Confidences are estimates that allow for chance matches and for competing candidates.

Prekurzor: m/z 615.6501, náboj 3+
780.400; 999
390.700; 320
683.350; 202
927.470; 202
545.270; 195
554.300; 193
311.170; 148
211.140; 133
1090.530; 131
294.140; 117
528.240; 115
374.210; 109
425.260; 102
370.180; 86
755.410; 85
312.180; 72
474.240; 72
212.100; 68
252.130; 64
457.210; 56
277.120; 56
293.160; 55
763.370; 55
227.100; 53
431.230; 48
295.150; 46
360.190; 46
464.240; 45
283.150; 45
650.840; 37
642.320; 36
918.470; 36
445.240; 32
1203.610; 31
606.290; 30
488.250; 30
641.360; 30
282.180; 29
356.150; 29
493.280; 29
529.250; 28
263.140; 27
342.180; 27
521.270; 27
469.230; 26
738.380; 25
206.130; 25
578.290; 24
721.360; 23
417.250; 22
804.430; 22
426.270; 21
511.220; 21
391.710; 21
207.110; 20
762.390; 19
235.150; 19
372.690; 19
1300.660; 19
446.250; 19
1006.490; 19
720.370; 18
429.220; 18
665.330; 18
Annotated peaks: y2 (312.180); y3 (425.260); y4 (554.300); y5 (683.350); y5^2+ (342.180); y6 (780.400); y6^2+ (390.700); y7 (927.470); y7^2+ (464.240); y8 (1090.530); y9 (1203.610); y10 (1300.660); y10^2+ (650.840); b2 (212.100); b3 (311.170); b4 (474.240); b5 (545.270); b6 (642.320); b7 (755.410); b8 (918.470); y2-NH3 (295.150); y5-H2O (665.330); y6-H2O (762.390); y6-NH3 (763.370); b3-H2O (293.160); b3-NH3 (294.140); b4-NH3 (457.210); b5-NH3 (528.240); b7-NH3 (738.380); internal-PE (227.100); internal-VY (263.140); internal-APL (282.180); internal-PVY (360.190); internal-PLY (374.210); internal-PVYA (431.230); internal-PEEL (469.230); internal-PEELH (606.290); internal-PVYAPL (641.360)
Best candidate: NPVYAPLYFPEELHR (confident)
Formula: C88H125N21O23; Share of listed intensity explained: 82%; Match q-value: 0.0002; Source protein: Heme oxygenase 1 (Hmox1, P06762); Neutral mass: 1843.928 Da

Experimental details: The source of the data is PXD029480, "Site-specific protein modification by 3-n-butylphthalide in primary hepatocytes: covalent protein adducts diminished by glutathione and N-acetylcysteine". The specimen is from Rattus norvegicus. Digest: trypsin. Analysis was carried out on Q Exactive HF-X.